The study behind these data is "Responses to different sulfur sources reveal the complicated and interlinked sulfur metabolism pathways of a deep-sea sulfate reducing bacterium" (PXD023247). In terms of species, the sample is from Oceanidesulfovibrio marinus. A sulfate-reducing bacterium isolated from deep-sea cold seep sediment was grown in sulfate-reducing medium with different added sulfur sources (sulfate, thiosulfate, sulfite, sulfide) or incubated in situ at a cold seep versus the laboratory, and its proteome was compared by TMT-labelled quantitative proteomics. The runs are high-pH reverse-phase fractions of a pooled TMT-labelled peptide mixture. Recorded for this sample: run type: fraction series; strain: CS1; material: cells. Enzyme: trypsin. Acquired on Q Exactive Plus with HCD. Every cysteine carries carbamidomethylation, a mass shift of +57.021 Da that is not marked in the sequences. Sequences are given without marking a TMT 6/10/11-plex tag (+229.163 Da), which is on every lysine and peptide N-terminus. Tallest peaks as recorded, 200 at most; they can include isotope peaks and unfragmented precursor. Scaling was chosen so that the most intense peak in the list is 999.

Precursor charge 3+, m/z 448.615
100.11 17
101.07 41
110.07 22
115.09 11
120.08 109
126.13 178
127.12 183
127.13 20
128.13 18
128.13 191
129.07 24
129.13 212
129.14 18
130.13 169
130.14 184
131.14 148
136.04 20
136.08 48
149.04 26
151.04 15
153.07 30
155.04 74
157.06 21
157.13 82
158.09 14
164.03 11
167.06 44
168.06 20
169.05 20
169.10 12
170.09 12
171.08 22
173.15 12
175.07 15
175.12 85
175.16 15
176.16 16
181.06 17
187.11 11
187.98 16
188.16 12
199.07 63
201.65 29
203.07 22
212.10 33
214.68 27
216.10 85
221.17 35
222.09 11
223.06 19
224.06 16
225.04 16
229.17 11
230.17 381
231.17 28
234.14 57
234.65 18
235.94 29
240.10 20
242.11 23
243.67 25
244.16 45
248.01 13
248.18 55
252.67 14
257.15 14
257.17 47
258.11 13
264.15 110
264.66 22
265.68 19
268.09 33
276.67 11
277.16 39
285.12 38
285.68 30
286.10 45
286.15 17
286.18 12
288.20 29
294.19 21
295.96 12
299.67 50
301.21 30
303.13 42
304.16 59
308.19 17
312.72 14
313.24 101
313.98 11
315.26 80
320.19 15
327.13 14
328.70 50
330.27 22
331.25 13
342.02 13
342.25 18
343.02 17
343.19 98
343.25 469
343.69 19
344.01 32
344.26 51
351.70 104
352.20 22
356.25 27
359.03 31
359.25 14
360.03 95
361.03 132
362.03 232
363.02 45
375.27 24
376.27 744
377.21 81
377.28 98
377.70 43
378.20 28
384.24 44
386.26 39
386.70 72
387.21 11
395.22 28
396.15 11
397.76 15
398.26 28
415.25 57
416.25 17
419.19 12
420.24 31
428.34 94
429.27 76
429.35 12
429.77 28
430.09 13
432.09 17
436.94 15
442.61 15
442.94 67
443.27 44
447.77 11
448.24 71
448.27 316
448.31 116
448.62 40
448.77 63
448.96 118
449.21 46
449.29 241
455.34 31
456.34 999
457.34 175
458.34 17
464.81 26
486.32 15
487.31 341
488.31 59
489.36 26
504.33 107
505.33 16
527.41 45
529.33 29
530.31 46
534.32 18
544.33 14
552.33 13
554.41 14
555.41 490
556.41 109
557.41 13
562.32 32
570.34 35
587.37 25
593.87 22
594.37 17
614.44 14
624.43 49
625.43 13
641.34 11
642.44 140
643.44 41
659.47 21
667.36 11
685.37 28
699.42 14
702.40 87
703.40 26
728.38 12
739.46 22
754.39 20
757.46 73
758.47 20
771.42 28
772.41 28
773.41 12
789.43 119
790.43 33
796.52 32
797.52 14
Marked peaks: {"376.27": "y1 +K", "504.33": "y2 +Q", "252.67": "y2²⁺", "587.37": "y3 +T[Dehydrated]", "294.19": "y3²⁺", "702.40": "y4 +D", "351.70": "y4²⁺", "789.43": "y5 +S", "395.22": "y5²⁺", "343.25": "b1 +L", "456.34": "b2 +I", "555.41": "b3 +V", "642.44": "b4 +S", "757.46": "b5 +D", "359.25": "y1-NH3", "486.32": "y2-H2O", "487.31": "y2-NH3", "244.16": "y2-NH3²⁺", "570.34": "y3-NH3", "285.68": "y3-NH3²⁺", "685.37": "y4-NH3", "343.19": "y4-NH3²⁺", "771.42": "y5-H2O", "772.41": "y5-NH3", "386.70": "y5-NH3²⁺", "624.43": "b4-H2O", "739.46": "b5-H2O", "315.26": "a1", "428.34": "a2", "527.41": "a3", "614.44": "a4", "442.61": "prec-H2O³⁺", "442.94": "prec-NH3³⁺", "169.10": "int. VS-H2O", "171.08": "int. DT[Dehydrated]-CO", "175.07": "int. SD-CO", "181.06": "int. DT[Dehydrated]-H2O", "187.11": "int. VS", "199.07": "int. DT[Dehydrated]", "203.07": "int. SD", "212.10": "int. T[Dehydrated]Q", "268.09": "int. SDT[Dehydrated]-H2O", "286.10": "int. SDT[Dehydrated]", "327.13": "int. DT[Dehydrated]Q", "101.07": "immonium Q", "230.17": "tag ion", "126.13": "tag reporter", "127.12": "tag reporter", "127.13": "tag reporter", "128.13": "tag reporter", "128.13": "tag reporter", "129.13": "tag reporter", "129.14": "tag reporter", "130.13": "tag reporter", "130.14": "tag reporter", "131.14": "tag reporter", "231.17": "tag ion 13C", "286.18": "y3-NH3²⁺ 13C", "343.69": "y4-NH3²⁺ 13C", "344.26": "b1 13C", "352.20": "y4²⁺ 13C", "377.28": "y1 13C", "387.21": "y5-NH3²⁺ 13C", "429.35": "a2 13C", "443.27": "prec-NH3³⁺ 13C", "457.34": "b2 13C", "458.34": "b2 13C2", "488.31": "y2-NH3 13C", "505.33": "y2 13C", "556.41": "b3 13C", "557.41": "b3 13C2", "625.43": "b4-H2O 13C", "643.44": "b4 13C", "703.40": "y4 13C", "758.47": "b5 13C", "773.41": "y5-NH3 13C", "790.43": "y5 13C"}
Assignment: LIVSDT[Dehydrated]QK (probable, 90%)
Modified residues: dehydration on T6; Chemical formula: C55[13C]8H108N12[15N]2O17; Monoisotopic mass: 1342.8226 Da; Share of listed intensity explained: 61%; Bonds covered: 7 of 7; Protein match: ACT domain-containing protein (DQK91_07130, A0A6P1ZK42); Taxon: Oceanidesulfovibrio marinus